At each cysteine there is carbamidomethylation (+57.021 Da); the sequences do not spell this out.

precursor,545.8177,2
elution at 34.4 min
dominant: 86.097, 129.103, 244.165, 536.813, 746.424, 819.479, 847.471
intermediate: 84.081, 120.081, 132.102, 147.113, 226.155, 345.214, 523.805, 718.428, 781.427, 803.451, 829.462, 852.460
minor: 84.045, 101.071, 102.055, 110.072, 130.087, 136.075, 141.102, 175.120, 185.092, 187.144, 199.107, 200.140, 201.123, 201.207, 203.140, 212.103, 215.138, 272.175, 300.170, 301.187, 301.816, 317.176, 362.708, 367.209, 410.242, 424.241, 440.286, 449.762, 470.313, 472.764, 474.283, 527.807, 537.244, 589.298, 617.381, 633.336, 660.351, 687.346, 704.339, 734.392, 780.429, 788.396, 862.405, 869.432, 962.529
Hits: none found

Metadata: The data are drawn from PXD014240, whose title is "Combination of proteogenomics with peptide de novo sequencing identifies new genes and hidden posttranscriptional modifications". The sample was obtained from Sordaria macrospora. The protease used was trypsin.